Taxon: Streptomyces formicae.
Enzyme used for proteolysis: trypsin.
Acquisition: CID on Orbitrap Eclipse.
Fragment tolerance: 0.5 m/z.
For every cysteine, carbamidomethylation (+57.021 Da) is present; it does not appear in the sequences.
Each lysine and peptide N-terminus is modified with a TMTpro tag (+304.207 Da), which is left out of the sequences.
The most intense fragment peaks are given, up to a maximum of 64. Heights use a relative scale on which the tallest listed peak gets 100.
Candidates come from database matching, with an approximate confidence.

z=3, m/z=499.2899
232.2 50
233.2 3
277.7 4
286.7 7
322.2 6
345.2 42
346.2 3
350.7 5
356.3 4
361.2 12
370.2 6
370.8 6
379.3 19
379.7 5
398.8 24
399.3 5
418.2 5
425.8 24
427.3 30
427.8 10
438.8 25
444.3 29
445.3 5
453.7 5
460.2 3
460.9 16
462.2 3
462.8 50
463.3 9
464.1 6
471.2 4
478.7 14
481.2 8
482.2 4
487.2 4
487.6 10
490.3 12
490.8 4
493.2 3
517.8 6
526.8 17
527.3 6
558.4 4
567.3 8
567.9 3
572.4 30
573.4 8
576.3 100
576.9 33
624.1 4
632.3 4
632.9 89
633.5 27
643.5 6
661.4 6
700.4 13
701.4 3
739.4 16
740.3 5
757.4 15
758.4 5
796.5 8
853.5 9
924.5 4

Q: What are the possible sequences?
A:
1. LGTYGGAQVLGR [almost certain]

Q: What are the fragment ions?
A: b9^2+ or b3 (576.3), b10^2+ (632.9), y2 (232.2), b7^2+ (462.8), y3 (345.2), b6^2+ (427.3), y5 (572.4), y4 (444.3), b5^2+ (398.8), y8^2+ (379.3), b8^2+ (526.8), y9^2+ (460.9), b4 (739.4), y8 (757.4), y7 (700.4), b6 (853.5), b9-18^2+ (567.3), b5 (796.5), y5 isotope (573.4), y5^2+ (286.7), b11^2+ (661.4), y6 (643.5), y6^2+ (322.2), b4 isotope (740.3), y7^2+ (350.7), y4 isotope (445.3), y8 isotope (758.4), b3-18 (558.4), b7 (924.5), y7 isotope (701.4)

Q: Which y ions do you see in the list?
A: y2, y3, y4, y5, y6, y7, y8 and y9.

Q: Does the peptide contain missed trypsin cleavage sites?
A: The peptide contains none.

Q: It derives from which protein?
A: Guanine deaminase (KY5_6546, A0A291QJA6), residues 373 to 384; number of other genes with the same peptide: 1.

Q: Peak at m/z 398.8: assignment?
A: The signal at m/z 398.8 corresponds to b5^2+, namely the first 5 residues (LGTYG), charge 2+.